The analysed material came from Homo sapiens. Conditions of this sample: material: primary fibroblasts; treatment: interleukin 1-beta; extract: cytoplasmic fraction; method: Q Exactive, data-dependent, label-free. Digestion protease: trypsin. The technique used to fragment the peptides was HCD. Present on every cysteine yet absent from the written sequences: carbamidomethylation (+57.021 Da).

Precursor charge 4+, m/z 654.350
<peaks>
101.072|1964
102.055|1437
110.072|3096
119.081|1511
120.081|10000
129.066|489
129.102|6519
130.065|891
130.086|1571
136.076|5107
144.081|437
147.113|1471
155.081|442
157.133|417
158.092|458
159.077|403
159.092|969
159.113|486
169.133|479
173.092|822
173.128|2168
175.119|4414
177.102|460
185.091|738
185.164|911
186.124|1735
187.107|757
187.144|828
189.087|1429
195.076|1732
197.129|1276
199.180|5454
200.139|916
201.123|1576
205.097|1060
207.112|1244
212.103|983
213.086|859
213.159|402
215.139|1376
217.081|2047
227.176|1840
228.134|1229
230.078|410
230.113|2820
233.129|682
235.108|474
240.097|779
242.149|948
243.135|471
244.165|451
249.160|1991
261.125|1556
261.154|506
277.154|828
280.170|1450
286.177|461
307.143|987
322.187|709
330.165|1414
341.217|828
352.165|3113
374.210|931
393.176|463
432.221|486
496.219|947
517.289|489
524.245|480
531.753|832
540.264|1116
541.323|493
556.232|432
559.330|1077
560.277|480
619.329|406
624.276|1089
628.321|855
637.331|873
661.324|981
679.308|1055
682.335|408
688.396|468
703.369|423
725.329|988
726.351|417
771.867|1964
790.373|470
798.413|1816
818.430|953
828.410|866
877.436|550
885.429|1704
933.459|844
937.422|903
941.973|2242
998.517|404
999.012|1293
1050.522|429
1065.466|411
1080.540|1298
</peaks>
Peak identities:
175.119 → y(1) +R
559.330 → y(4) +IRD
280.170 → y(4)^2
540.264 → y(8)^2
679.308 → y(10)^2 +YD
771.867 → y(12)^2 +GK
828.410 → y(13)^2 +L
885.429 → y(14)^2 +N
941.973 → y(15)^2 +L
628.321 → y(15)^3
998.517 → y(16)^2 +I
227.176 → b(2) +LL
158.092 → y(1)-NH3
541.323 → y(4)-H2O
933.459 → y(7)-H2O
531.753 → y(8)-NH3^2
199.180 → a(2)
341.217 → int(ILN)
393.176 → int(TQY)
101.072 → imm. Q
136.076 → imm. Y
ID: LLTQYILNLGKYDQNYDIRDR
How sure: 90%
Chemical formula: C117H184N32O36
Cleavages seen: 10 of 20
Organism: Homo sapiens